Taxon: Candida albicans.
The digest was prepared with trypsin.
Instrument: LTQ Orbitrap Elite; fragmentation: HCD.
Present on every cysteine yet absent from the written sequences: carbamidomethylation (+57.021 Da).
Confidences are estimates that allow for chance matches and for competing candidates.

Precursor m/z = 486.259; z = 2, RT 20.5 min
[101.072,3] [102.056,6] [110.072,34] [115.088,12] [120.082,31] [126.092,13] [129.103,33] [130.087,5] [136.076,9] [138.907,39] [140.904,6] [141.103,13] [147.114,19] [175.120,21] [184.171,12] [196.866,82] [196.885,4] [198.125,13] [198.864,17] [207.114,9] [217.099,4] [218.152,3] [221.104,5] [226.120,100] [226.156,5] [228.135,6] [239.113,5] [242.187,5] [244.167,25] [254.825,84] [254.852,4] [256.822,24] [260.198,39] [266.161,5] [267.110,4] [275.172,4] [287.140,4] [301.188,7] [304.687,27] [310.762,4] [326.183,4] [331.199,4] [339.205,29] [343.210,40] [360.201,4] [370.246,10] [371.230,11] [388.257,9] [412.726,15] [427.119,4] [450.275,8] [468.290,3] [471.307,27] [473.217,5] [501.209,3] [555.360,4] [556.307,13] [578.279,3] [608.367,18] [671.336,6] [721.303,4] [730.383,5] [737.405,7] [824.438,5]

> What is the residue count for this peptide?
The peptide is 8 residues long.

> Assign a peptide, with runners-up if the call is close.
FSEHKPAR
Confidence in the match: firm
Could also be: none close

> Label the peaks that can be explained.
102.06 Imm-E, 110.07 Imm-H, 120.08 Imm-F, 175.12 y1, 207.11 a2, 217.10 b2-H2O, 304.69 y5^2, 326.18 y3-NH3, 343.21 y3, 360.20 y6-H2O^2, 412.73 y7^2, 471.31 y4, 473.22 a4, 501.21 b4, 608.37 y5, 737.41 y6, 824.44 y7

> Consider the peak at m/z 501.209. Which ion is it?
The peak at m/z 501.209 is the ion b4, which here means the first 4 residues (FSEH), charge 1+.

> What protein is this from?
Isoleucine biosynthesis protein (MMD1, A0A1D8PDX5), residues 121 to 128.

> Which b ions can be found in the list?
b4.